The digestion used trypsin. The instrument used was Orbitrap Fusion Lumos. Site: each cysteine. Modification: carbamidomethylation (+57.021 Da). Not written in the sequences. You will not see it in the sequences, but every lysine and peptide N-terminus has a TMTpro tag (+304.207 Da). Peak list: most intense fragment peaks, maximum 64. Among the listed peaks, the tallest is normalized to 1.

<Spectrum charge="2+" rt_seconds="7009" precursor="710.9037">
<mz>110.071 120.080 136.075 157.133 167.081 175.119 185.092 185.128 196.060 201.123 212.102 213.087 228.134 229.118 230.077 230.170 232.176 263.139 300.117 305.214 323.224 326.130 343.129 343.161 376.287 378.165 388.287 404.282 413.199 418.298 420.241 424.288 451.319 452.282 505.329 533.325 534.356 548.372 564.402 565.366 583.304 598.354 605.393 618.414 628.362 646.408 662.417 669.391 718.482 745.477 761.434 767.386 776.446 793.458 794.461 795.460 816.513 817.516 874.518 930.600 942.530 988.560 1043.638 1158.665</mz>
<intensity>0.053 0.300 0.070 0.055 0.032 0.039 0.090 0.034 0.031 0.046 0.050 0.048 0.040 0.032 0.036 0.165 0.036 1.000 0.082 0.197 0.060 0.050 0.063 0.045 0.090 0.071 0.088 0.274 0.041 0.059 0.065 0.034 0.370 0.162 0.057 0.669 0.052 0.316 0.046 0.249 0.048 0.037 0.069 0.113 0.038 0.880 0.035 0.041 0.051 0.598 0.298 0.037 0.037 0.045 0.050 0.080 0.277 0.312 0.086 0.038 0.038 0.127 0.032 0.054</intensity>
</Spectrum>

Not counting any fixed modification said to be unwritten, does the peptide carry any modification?
No, there is none to report.

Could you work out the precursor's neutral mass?
By the relation M = (m/z − 1.00728) × 2, M is 1419.793 Da.

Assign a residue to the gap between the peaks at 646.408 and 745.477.
Gap 99.069: valine (V), residue mass 99.068.

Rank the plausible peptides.
* VEIVAINDPF	99%

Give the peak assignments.
imm F 120.080; AI-CO internal 157.133; DP-CO internal 185.092; AI internal 185.128; DP internal 213.087; IN internal 228.134; ND internal 230.077; y2 263.139; intact tag 305.214; IND internal 343.161; a1 376.287; y3 378.165; b1 404.282; a2 505.329; b2 533.325; a3 618.414; b3 646.408; b4 745.477; b5 816.513; b7 1043.638; b8 1158.665

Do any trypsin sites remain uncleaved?
No.

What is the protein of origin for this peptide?
Glyceraldehyde-3-phosphate dehydrogenase (Gapdh, P16858), residues 26 to 35 (shared; other genes: 2).

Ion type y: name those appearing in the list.
y2 and y3.